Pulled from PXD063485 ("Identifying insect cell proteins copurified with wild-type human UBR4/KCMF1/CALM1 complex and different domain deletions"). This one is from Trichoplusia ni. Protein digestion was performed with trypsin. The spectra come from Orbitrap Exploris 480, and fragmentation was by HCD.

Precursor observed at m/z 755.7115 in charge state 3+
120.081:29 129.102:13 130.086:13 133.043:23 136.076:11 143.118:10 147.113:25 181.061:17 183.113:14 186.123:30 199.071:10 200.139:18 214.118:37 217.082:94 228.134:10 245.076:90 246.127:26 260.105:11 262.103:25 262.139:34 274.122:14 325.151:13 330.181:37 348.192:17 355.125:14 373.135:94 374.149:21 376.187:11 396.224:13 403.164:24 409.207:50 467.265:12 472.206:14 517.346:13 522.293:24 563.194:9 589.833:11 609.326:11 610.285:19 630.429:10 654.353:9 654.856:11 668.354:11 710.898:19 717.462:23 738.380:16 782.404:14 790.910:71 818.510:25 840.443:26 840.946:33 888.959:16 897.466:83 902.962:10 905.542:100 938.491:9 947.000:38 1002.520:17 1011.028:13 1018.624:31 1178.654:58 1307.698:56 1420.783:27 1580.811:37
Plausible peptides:
1. DEQVNVC[Carbamidomethyl]LEC[Carbamidomethyl]ISTSLRTLK - confident, 99%
Modifications: carbamidomethylation on C7 and carbamidomethylation on C10 | Calculated mass: 2264.1141 Da | Error: -0.6 ppm | Intensity explained: 77% | Cleavages seen: 15 of 18 | Protein match: Polycomb group RING finger protein 3 (LOC113499716, A0A7E5W787) | Protein positions: 133-151 | Protein's organism: Trichoplusia ni | Precursor neutral mass: 2264.113 Da
Ions assigned: {"y(1)-H2O": 129.102, "y(1)-NH3": 130.086, "Imm-C(cam)": 133.043, "y(1)": 147.113, "int. VN-CO": 186.123, "int. QV-CO": 200.139, "int. VN": 214.118, "a(2)": 217.082, "int. QV": 228.134, "b(2)": 245.076, "int. C[Carbamidomethyl]L-CO": 246.127, "int. VC[Carbamidomethyl]": 260.105, "int. C[Carbamidomethyl]L": 274.122, "b(3)-H2O": 355.125, "b(3)": 373.135, "int. NVC[Carbamidomethyl]": 374.149, "int. C[Carbamidomethyl]LE": 403.164, "b(4)": 472.206, "y(4)": 517.346, "int. C[Carbamidomethyl]LEC[Carbamidomethyl]": 563.194, "y(10)^2": 589.833, "y(5)": 630.429, "y(11)^2": 654.353, "y(11)^2 iso1": 654.856, "y(12)^2": 710.898, "y(6)": 717.462, "y(13)-NH3^2": 782.404, "y(13)^2": 790.910, "y(7)": 818.510, "y(14)^2": 840.443, "y(14)^2 iso1": 840.946, "y(15)-NH3^2": 888.959, "y(15)^2": 897.466, "y(8)": 905.542, "y(16)-NH3^2": 938.491, "y(16)^2": 947.000, "y(17)-NH3^2": 1002.520, "y(17)^2": 1011.028, "y(9)": 1018.624, "y(10)": 1178.654, "y(11)": 1307.698, "y(12)": 1420.783, "y(13)": 1580.811}